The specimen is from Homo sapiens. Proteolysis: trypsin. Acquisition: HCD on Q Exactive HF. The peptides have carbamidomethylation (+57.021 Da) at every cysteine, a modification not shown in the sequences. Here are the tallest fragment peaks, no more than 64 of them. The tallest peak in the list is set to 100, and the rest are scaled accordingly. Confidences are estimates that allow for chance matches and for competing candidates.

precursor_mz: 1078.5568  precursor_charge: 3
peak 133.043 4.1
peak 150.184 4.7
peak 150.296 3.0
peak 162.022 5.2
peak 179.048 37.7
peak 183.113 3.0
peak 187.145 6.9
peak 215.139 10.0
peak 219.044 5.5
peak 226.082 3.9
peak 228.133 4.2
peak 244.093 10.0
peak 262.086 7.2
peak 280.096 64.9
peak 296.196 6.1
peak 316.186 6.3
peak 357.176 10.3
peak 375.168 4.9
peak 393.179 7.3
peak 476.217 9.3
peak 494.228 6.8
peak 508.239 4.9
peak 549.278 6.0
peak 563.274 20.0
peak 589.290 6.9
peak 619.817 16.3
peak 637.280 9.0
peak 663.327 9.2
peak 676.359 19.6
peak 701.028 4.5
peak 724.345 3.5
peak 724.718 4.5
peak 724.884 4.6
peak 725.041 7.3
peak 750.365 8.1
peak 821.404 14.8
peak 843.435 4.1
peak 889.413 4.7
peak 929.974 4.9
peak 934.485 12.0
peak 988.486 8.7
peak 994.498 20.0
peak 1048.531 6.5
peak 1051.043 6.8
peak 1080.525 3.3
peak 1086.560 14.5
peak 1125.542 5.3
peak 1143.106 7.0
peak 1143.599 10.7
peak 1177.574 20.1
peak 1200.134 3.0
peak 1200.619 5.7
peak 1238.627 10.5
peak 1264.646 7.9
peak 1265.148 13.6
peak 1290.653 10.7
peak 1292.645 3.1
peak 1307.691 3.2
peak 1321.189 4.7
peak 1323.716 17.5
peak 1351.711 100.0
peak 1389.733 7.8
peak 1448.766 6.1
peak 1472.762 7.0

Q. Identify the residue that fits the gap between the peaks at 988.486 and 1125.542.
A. A residue mass of 137.059, that of histidine (H), matches the observed gap of 137.056.

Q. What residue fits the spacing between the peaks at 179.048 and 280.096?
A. The spacing of 101.048 matches threonine (T), whose residue mass is 101.048.

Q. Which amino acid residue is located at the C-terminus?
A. C = cysteine.

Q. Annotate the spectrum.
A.
  179.048 y1 +C
  280.096 y2 +T
  393.179 y3 +L
  494.228 y4 +T
  663.327 b6
  889.413 b8 +PE
  988.486 b9 +V
  1125.542 b10 +H
  563.274 b10++
  1238.627 b11 +L
  619.817 b11++
  1351.711 b12 +L
  676.359 b12++
  1448.766 b13 +P
  724.884 b13++
  929.974 b17++
  994.498 b18++ +E
  1051.043 b19++ +L
  1086.560 b20++ +A
  1143.106 b21++ +L
  1200.134 b22++ +N
  1264.646 b23++ +E
  1321.189 b24++ +L
  262.086 y2-H2O
  375.168 y3-H2O
  476.217 y4-H2O
  1323.716 a12
  187.145 internal-TL-CO
  215.139 internal-TL
  226.082 internal-NE-H2O
  228.133 internal-LN
  244.093 internal-NE
  316.186 internal-TLT
  357.176 internal-LNE
  508.239 internal-PPPSE
  637.280 internal-PPPSEE
  133.043 imm. C(cam)
  1143.599 b21++ M+1
  1265.148 b23++ M+1

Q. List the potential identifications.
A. SGNTFRPEVHLLPPPSEELALNELVTLTC [99%]

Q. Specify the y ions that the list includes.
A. y1, y2, y3 and y4.

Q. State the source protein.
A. Immunoglobulin alpha-2 heavy chain (P0DOX2), residues 324 to 352; it is shared, with other genes numbering 2.

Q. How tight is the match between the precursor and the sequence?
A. The m/z calculates to 1078.5552, so the error is +1.5 ppm.